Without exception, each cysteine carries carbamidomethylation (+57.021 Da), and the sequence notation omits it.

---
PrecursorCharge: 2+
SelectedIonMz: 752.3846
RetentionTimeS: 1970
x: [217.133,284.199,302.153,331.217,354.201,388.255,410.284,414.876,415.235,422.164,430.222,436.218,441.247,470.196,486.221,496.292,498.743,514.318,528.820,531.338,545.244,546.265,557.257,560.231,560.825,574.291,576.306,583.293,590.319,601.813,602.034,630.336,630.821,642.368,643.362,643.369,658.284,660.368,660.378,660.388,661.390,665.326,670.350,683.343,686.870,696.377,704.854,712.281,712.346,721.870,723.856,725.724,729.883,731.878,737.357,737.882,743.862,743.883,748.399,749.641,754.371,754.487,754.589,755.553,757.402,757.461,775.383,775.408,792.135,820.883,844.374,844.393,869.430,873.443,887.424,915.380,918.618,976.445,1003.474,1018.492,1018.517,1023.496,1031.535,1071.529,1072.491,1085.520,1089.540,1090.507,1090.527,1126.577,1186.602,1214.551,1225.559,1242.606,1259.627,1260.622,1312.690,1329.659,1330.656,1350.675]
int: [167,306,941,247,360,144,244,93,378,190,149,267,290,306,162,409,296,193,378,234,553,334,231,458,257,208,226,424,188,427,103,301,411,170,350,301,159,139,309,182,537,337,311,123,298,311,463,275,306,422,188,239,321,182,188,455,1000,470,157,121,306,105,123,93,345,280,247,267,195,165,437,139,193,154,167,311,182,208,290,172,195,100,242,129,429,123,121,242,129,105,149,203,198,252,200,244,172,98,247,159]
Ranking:
1) MLGIANEDESIRR (confidence 99%)
Modifications: none; Molecular formula: C61H106N20O22S; Monoisotopic mass: 1502.7511 Da; Precursor mass error: +2.3 ppm; Intensity explained: 33%; Backbone bonds with an ion: 10 of 12; Source protein: GTP-binding protein (NEF87_000693, A0ABY6HLM2); Location: 36-48; Organism: Candidatus Lokiarchaeum; Observed mass: 1502.755 Da
What each peak is: parent-NH3 2+ = 743.862, b3 = 302.153, y9-NH3 = 1072.491, y10 2+ = 601.813, b6-NH3 = 583.293, b4 = 415.235, y5-NH3 = 643.362, y6-H2O = 757.402, b12 2+ = 665.326, y5 = 660.378, int LGI = 284.199, b7-NH3 = 712.346, y12 2+ = 686.870, y6 = 775.408, y11-NH3 = 1242.606, y2 = 331.217, y11 iso1 = 1260.622, y4 = 531.338, y11 = 1259.627, y4-NH3 = 514.318, y8 = 1018.492, y5-H2O = 642.368, a2 = 217.133, y7-NH3 = 887.424, b8 = 844.393, y9-H2O = 1071.529, y9 = 1089.540, b12 = 1329.659

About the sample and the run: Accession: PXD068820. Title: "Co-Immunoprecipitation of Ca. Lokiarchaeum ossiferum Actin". Species sampled: Candidatus Lokiarchaeum ossiferum. Experimental condition: material: formaldehyde-crosslinked cell lysate; treatment: IgG beads (control); extract: immunoprecipitation, on-bead digest. Proteolysis: trypsin. The spectra were recorded on timsTOF HT.